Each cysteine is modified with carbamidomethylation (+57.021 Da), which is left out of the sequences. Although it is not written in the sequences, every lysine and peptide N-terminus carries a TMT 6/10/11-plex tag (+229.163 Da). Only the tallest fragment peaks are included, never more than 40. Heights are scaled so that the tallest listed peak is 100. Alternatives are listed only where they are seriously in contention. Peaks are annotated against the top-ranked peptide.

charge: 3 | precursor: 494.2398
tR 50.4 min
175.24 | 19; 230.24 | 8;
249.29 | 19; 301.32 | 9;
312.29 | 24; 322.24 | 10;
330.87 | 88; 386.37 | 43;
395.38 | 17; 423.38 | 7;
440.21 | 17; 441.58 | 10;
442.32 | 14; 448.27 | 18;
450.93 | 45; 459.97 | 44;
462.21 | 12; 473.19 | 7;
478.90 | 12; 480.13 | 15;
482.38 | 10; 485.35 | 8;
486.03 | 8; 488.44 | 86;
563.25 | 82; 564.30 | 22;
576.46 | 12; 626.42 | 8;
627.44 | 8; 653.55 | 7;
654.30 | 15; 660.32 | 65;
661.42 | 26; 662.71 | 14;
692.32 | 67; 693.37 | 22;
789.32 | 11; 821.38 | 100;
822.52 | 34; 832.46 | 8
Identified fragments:
y1 175.24
y4^2 249.29
y2 312.29
y5^2 330.87
y6^2 395.38
y3 440.21
b2 448.27
y7^2 459.97
y4-NH3 480.13
precursor-H2O^3 488.44
b3 563.25
b3 M+1 564.30
b8-H2O^2 576.46
y5 660.32
y5 M+1 661.42
b4 692.32
b4 M+1 693.37
y6 789.32
b5 821.38
b5 M+1 822.52
Candidate peptides:
  AFDEEYGQHR, probability 0.99
Modified residues: only the fixed ones
Molecular formula: C62[13C]4H94N17[15N]O21
Calculated monoisotopic mass: 1479.6945 Da
Precursor error: +2.0 ppm
Explained intensity: 75%
Backbone bonds with an ion: 8 of 9
Residues whose order the peaks leave open: A1-F2

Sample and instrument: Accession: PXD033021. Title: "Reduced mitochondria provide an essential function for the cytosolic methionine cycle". The sample under study is from Paratrimastix pyriformis. The peptides come from proteins digested with trypsin. Spectra were recorded on Orbitrap Fusion using CID fragmentation. Fragment m/z values are accurate only to about 0.5.